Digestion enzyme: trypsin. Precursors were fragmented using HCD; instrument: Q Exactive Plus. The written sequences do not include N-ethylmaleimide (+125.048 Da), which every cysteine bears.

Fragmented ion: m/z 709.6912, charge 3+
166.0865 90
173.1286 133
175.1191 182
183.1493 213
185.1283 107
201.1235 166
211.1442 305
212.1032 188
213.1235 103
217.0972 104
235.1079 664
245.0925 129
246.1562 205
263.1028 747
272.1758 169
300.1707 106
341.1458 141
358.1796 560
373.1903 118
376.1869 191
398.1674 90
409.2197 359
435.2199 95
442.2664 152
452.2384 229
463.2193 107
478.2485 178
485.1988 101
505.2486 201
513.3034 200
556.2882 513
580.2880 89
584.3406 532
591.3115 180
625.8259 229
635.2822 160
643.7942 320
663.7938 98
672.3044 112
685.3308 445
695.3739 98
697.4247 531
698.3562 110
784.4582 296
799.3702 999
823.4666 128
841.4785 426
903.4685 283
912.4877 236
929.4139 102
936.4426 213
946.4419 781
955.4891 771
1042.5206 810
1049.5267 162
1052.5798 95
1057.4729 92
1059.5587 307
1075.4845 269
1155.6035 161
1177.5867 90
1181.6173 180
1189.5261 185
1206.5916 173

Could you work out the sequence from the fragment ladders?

From precursor m/z 709.6912 and charge 3+, the neutral mass comes to 2126.052 Da.

From the C-terminus, the y series, with water plus one proton (19.018) as its origin:
y1 175.1191: +156.1013 = R
y2 246.1562: +71.0371 = A
y3 409.2197: +163.0635 = Y
y4 556.2882: +147.0685 = F
y5 685.3308: +129.0426 = E
y6 799.3702: +114.0394 = N
y7 946.4419: +147.0717 = F
y8 1075.4845: +129.0426 = E
y9 1189.5261: +114.0416 = N
Going from the last y ion to the whole peptide (MH+): 937.53 = a gap (residues unknown)

b ladder from the N-terminus, baseline proton = 1.007:
b 442.2664: +441.2591 = a gap (residues unknown)
b 513.3034: +71.0370 = A
b 584.3406: +71.0372 = A
b 697.4247: +113.0841 = L/I
b 784.4582: +87.0335 = S
b 841.4785: +57.0203 = G
b 1052.5798: +211.1013 = maybe N + P; order not shown
b 1181.6173: +129.0375 = E

Between the cleavages of b 841.4785 and y 1189.5261, by the precursor mass: 97.06 = P

That gives [gap 441.2591]AALSGPNEFNEFYAR; these steps do not settle the rest. I and L are not distinguished.

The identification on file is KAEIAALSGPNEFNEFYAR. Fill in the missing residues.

The gap of 441.2591 is KAEI, calculated 441.259.
Whole peptide: calculated 2126.043 Da, measured 2126.052.

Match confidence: 99%
Peak assignments: 799.3702 y6+ | 946.4419 y7+ | 235.1079 int. YA | 584.3406 b6+ | 697.4247 b7+ | 556.2882 y4+ | 685.3308 y5+ | 841.4785 b9+ | 409.2197 y3+ | 643.7942 y10++ | 784.4582 b8+ | 1075.4845 y8+ | 246.1562 y2+ | 513.3034 b5+ | 212.1032 int. PN | 1189.5261 y9+ | 175.1191 y1+ | 591.3115 b12++ | 1181.6173 b12+ | 201.1235 int. LS | 635.2822 y10-NH3++ | 442.2664 b4+ | 341.1458 int. PNE | 173.1286 int. LS-CO | 823.4666 b9-H2O+ | 672.3044 y11++ | 185.1283 int. IA | 213.1235 b4-NH3++ | 929.4139 y7-NH3+ | 663.7938 y11-NH3++ | 1052.5798 b11+ | 1057.4729 y8-H2O+ | 398.1674 int. GPNE